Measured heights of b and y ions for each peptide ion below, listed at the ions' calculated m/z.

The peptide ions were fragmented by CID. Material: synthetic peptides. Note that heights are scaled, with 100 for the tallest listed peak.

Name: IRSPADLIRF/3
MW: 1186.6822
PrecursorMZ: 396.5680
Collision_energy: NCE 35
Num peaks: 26
166.086 5 y1+
179.116 1 b3++
218.139 3 y3++
227.642 8 b4++
263.161 26 b5++
270.192 3 b2+
274.681 30 y4++
320.674 47 b6++
322.187 42 y2+
332.195 26 y5++
357.224 2 b3+
367.713 1 y6++
377.216 74 b7++
416.240 1 y7++
433.758 14 b8++
435.271 100 y3+
454.277 1 b4+
459.756 4 y8++
511.809 22 b9++
525.314 23 b5+
537.806 2 y9++
548.355 24 y4+
640.341 30 b6+
663.382 24 y5+
734.420 1 y6+
753.425 5 b7+

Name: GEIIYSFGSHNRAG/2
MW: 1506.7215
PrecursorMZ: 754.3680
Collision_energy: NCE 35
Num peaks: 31
300.155 25 b3+
303.178 4 y3+
349.670 1 y7++
413.239 11 b4+
417.220 19 y4+
423.204 4 y8++
466.720 8 y9++
546.261 1 b10++
548.252 38 y10++
554.279 20 y5+
576.303 6 b5+
603.283 1 b11++
604.794 43 y11++
641.311 26 y6+
661.336 25 y12++
663.335 7 b6+
681.333 72 b12++
698.333 71 y7+
716.852 28 b13++
725.857 2 y13++
810.403 3 b7+
845.401 49 y8+
867.425 3 b8+
932.433 100 y9+
954.457 3 b9+
1091.516 11 b10+
1095.497 93 y10+
1205.559 5 b11+
1208.581 14 y11+
1321.665 1 y12+
1361.660 1 b12+

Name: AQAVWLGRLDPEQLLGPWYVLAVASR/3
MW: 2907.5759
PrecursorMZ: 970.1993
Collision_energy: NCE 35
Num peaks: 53
271.140 1 b3+
333.188 5 y3+
358.227 2 y7++
370.208 3 b4+
432.257 7 y4+
498.293 2 b9++
503.294 9 y5+
556.288 2 b5+
581.324 21 y10++
604.333 2 b11++
609.835 10 y11++
616.378 12 y6+
666.377 5 y12++
669.372 4 b6+
715.446 9 y7+
722.919 2 y13++
726.393 2 b7+
732.883 12 b13++
789.425 66 b14++
845.967 98 b15++
851.470 4 y15++
874.478 64 b16++
878.509 15 y8+
882.494 9 b8+
899.996 34 y16++
957.510 7 y17++
995.578 8 b9+
1092.102 3 y19++
1097.576 16 b19++
1110.605 35 b10+
1120.613 20 y20++
1147.110 17 b20++
1161.641 46 y10+
1177.155 12 y21++
1203.652 16 b21++
1207.658 4 b11+
1218.663 100 y11+
1239.171 5 b22++
1270.195 8 y22++
1288.705 24 b23++
1319.729 12 y23++
1324.223 5 b24++
1331.747 21 y12+
1336.701 5 b12+
1367.739 3 b25++
1444.831 4 y13+
1464.759 1 b13+
1572.890 2 y14+
1577.844 3 b14+
1690.927 5 b15+
1701.932 1 y15+
1747.949 9 b16+
1798.985 1 y16+

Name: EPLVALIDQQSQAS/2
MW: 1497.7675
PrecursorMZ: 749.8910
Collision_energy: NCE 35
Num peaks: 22
227.103 1 b2+
305.146 2 y3+
340.187 2 b3+
392.178 6 y4+
439.255 11 b4+
510.292 14 b5+
520.236 6 y5+
623.376 28 b6+
648.295 8 y6+
736.460 100 b7+
763.322 50 y7+
851.487 11 b8+
876.406 19 y8+
979.546 14 b9+
989.490 16 y9+
1060.527 19 y10+
1107.604 24 b10+
1159.595 5 y11+
1194.636 10 b11+
1272.679 1 y12+
1322.695 11 b12+
1393.732 1 b13+

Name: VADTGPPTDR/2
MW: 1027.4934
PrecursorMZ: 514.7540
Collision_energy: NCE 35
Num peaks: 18
171.113 9 b2+
175.119 2 y1+
286.140 13 b3+
290.146 1 y2+
372.188 1 y7++
387.187 25 b4+
391.194 2 y3+
444.209 59 b5+
488.246 6 y4+
541.262 2 b6+
585.299 100 y5+
638.314 1 b7+
642.321 59 y6+
739.362 1 b8+
743.368 24 y7+
854.389 3 b9+
858.395 42 y8+
929.432 5 y9+

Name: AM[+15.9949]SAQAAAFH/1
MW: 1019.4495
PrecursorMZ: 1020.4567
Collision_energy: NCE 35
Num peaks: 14
303.145 4 y2+
374.182 12 y3+
377.149 6 b4+
445.219 17 y4+
505.208 4 b5+
516.257 13 y5+
576.245 6 b6+
644.315 16 y6+
647.282 21 b7+
715.352 11 y7+
718.319 51 b8+
802.384 34 y8+
865.387 100 b9+
949.420 7 y9+

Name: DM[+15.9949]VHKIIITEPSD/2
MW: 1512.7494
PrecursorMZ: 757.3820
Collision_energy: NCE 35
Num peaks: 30
221.077 4 y2+
263.070 2 b2+
318.130 83 y3+
362.138 1 b3+
427.234 1 b7++
447.172 7 y4+
483.776 1 b8++
499.197 5 b4+
508.287 1 y9++
534.299 1 b9++
548.220 9 y5+
576.817 2 y10++
598.821 9 b10++
626.351 2 y11++
627.292 6 b5+
647.347 7 b11++
661.304 17 y6+
690.863 11 b12++
699.869 11 y12++
740.376 10 b6+
774.388 4 y7+
853.460 33 b7+
887.472 2 y8+
966.544 58 b8+
1015.567 7 y9+
1067.592 25 b9+
1152.626 8 y10+
1196.634 100 b10+
1251.694 2 y11+
1380.719 1 b12+

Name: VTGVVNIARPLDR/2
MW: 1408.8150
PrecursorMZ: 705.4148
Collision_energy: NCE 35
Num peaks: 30
201.123 1 b2+
258.145 4 b3+
290.146 1 y2+
357.213 6 b4+
364.214 1 y6++
403.230 1 y3+
420.756 2 y7++
456.282 4 b5+
477.778 4 y8++
500.283 38 y4+
504.303 1 b10++
527.312 8 y9++
570.325 4 b6+
576.846 3 y10++
605.357 14 y11++
618.359 1 b12++
655.881 7 y12++
656.384 8 y5+
683.409 28 b7+
727.421 2 y6+
754.446 1 b8+
840.505 1 y7+
910.547 27 b9+
954.548 11 y8+
1007.600 1 b10+
1053.616 1 y9+
1120.684 4 b11+
1152.685 1 y10+
1209.706 1 y11+
1235.711 100 b12+

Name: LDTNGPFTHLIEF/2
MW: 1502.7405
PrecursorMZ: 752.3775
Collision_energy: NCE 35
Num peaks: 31
229.118 1 b2+
295.129 10 y2+
330.166 1 b3+
380.205 1 y6++
408.213 2 y3+
444.209 2 b4+
492.233 1 b9++
501.230 2 b5+
502.266 1 y8++
521.297 1 y4+
548.775 5 b10++
587.798 3 y10++
598.283 1 b6+
605.317 12 b11++
638.322 13 y11++
658.356 4 y5+
669.838 81 b12++
695.836 1 y12++
745.352 1 b7+
759.404 2 y6+
846.399 1 b8+
906.472 1 y7+
983.458 4 b9+
1003.525 10 y8+
1060.546 11 y9+
1096.542 12 b10+
1174.589 4 y10+
1209.626 100 b11+
1275.637 3 y11+
1338.669 4 b12+
1390.664 1 y12+

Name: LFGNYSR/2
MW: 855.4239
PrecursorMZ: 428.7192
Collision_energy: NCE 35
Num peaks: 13
175.119 1 y1+
261.160 27 b2+
262.151 7 y2+
270.132 1 y4++
298.643 1 y5++
318.181 2 b3+
372.177 5 y6++
425.214 1 y3+
432.224 1 b4+
539.257 3 y4+
596.279 100 y5+
682.320 1 b6+
743.347 11 y6+

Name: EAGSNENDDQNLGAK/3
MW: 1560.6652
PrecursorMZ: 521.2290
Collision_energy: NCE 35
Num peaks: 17
218.150 27 y2+
258.108 8 b3+
275.171 93 y3+
315.682 69 y6++
373.196 41 y7++
388.255 66 y4+
459.183 48 b5+
502.298 69 y5+
588.226 70 b6+
609.273 5 y11++
630.357 100 y6+
681.300 27 y13++
702.269 22 b7+
716.819 28 y14++
745.384 91 y7+
817.296 7 b8+
860.411 70 y8+

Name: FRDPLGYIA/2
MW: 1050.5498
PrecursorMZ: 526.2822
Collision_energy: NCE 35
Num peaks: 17
203.139 6 y2+
304.177 1 b2+
315.174 1 b5++
366.202 1 y3+
419.204 1 b3+
423.224 1 y4+
425.216 11 b7++
481.758 100 b8++
516.257 1 b4+
536.308 1 y5+
629.341 3 b5+
633.361 1 y6+
686.362 2 b6+
748.388 1 y7+
849.425 26 b7+
904.489 1 y8+
962.509 1 b8+

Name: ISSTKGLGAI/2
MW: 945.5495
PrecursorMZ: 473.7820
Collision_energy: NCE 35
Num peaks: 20
201.123 34 b2+
203.139 3 y2+
259.153 1 b5++
260.160 7 y3+
288.155 1 b3+
344.205 1 b7++
373.724 5 y8++
389.203 2 b4+
408.235 10 b9++
417.240 2 y9++
430.266 7 y5+
517.298 4 b5+
558.361 8 y6+
574.320 1 b6+
659.409 11 y7+
687.404 18 b7+
744.425 5 b8+
746.441 100 y8+
815.462 35 b9+
833.473 27 y9+

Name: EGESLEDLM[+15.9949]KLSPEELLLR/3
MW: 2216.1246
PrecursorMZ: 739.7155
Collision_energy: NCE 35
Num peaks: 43
288.203 4 y2+
316.114 2 b3+
322.211 1 y5++
401.287 4 y3+
403.146 2 b4+
435.258 33 y7++
478.774 11 y8++
514.371 6 y4+
516.230 2 b5+
535.316 1 y9++
574.761 9 b10++
599.364 6 y10++
631.303 18 b11++
643.414 12 y5+
645.273 3 b6+
672.881 4 y11++
674.819 24 b12++
723.345 5 b13++
729.423 4 y12++
760.300 1 b7+
772.456 8 y6+
786.937 8 y13++
787.866 4 b14++
851.458 20 y14++
852.388 11 b15++
869.509 100 y7+
873.384 2 b8+
908.000 4 y15++
908.930 9 b16++
951.516 14 y16++
956.541 43 y8+
965.472 6 b17++
1016.038 1 y17++
1020.419 5 b9+
1044.548 1 y18++
1069.625 1 y9+
1148.514 2 b10+
1197.720 1 y10+
1261.598 3 b11+
1344.755 1 y11+
1348.630 8 b12+
1457.840 1 y12+
1574.725 1 b14+